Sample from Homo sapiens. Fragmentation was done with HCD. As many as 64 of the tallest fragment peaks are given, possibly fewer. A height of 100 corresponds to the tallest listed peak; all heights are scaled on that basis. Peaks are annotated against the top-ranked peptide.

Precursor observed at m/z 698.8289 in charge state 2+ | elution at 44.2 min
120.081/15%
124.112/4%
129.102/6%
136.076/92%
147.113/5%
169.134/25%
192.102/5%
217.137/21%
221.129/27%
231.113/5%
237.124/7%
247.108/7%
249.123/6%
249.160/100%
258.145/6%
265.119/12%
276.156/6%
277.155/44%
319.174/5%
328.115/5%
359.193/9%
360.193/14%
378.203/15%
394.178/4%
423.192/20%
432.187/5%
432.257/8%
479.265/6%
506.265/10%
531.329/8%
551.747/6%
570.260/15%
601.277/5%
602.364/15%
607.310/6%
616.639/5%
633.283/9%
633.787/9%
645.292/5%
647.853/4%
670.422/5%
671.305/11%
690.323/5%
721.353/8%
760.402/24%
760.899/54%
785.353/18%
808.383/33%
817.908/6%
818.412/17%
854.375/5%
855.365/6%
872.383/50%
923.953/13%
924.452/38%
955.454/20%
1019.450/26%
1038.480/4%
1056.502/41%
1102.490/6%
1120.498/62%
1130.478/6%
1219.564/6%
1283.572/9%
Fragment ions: 147.113: y1 +K, 276.156: y2 +E, 423.192: y3 +M(+15.99), 570.260: y4 +F, 671.305: y5 +T, 785.353: y6 +N, 872.383: y7 +S, 1019.450: y8 +F, 1120.498: y9 +T, 1283.572: y10 +Y, 277.155: b2 +IY, 378.203: b3 +T, 129.102: y1-H2O, 258.145: y2-H2O, 359.193: y3-CH4SO, 506.265: y4-CH4SO, 607.310: y5-CH4SO, 721.353: y6-CH4SO, 808.383: y7-CH4SO, 854.375: y7-H2O, 955.454: y8-CH4SO, 1056.502: y9-CH4SO, 1102.490: y9-H2O, 551.747: y9-H2O++, 1219.564: y10-CH4SO, 633.283: y10-H2O++, 360.193: b3-H2O, 249.160: a2, 221.129: int. TF-CO, 231.113: int. TF-H2O, 237.124: int. YT-CO, 247.108: int. YT-H2O, 249.123: int. TF, 265.119: int. YT, 120.081: imm F, 136.076: imm Y, 633.787: y10-H2O++ M+1
ID: IYTFSNTFM(+15.99)EK (0.99)
Mods: oxidation on M9
Formula: C64H93N13O20S
Theoretical neutral mass: 1395.6381 Da
Share of listed intensity explained: 71%
Cleavages seen: 10 of 10
Protein match: E3 ubiquitin-protein ligase TRIM69 (TRIM69, Q86WT6)
Organism: Homo sapiens
Neutral mass: 1395.643 Da
Likely co-fragmented peptide: IMPDDPERFDSSVAVLGSR (3+, m/z 697.68): 319.174: y3, 432.257: y4, 531.329: y5, 602.364: y6